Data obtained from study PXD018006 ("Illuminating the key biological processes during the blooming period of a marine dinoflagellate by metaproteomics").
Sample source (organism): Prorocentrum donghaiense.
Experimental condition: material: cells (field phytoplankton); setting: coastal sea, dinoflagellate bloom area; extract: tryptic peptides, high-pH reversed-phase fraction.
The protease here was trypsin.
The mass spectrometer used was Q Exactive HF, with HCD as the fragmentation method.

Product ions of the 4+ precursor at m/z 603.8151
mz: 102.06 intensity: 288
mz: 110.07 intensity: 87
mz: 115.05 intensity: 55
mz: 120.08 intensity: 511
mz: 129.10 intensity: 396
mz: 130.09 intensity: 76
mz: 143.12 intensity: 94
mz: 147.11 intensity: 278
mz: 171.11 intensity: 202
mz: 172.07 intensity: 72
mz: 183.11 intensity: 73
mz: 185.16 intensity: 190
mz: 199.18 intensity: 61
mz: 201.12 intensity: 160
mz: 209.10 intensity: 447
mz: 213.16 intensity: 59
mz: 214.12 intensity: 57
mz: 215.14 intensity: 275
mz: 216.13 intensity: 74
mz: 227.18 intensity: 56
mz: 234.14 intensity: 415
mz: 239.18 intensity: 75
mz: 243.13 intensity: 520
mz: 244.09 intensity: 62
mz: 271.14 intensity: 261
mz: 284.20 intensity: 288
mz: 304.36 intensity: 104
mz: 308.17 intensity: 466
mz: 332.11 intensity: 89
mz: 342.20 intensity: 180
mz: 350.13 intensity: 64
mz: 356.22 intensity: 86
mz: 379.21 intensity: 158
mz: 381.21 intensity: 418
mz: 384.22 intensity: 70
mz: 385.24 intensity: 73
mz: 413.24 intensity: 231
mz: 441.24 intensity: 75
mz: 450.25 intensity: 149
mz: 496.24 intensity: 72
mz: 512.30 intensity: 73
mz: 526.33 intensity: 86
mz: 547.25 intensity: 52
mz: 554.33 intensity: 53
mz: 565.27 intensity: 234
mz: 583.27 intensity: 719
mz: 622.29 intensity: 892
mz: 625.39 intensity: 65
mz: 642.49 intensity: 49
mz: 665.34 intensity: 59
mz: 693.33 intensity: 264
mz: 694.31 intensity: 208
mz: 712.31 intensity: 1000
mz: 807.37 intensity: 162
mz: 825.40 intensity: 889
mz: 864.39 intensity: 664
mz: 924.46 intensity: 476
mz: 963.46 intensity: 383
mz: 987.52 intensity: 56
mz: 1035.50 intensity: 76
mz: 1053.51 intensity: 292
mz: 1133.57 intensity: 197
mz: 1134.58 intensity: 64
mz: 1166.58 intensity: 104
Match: AHVAADGAGGGVIGLLEVIESDFSK
ID confidence: very strong, 99%
PTMs: none
Monoisotopic mass: 2411.2333 Da
Matched intensity: 92%
Bonds covered: 21 of 24
From protein: Uncharacterized protein (PCOR1329_LOCUS75503, A0ABN9XCR2)
Position in protein: 43-67
Explained peaks:
ion	m/z
y6	712.31
b7	622.29
y7	825.40
y5	583.27
b11	864.39
internal LE	243.13
immonium F	120.08
y8	924.46
b3	308.17
b2	209.10
y3	381.21
y2	234.14
y1-H2O	129.10
b12	963.46
y9	1053.51
immonium E	102.06
internal IGL	284.20
y1	147.11
internal LE-CO	215.14
b8	693.33
internal GGGV	271.14
b6	565.27
internal GLLE	413.24
y6-H2O	694.31
internal VA	171.11
b14	1133.57
internal VI-CO	185.16
internal LEV	342.20
b10	807.37
b4	379.21
b5	450.25
y10	1166.58
internal VA-CO	143.12
internal ESD	332.11
immonium H	110.07
y1-NH3	130.09
y9-H2O	1035.50
y2-H2O	216.13
internal GGG	172.07
y4	496.24
internal SDF	350.13
internal ADG	244.09
internal LL-CO	199.18
a8	665.34
internal VI	213.16
internal GGV	214.12
internal LL	227.18
internal GG	115.05
b6-H2O	547.25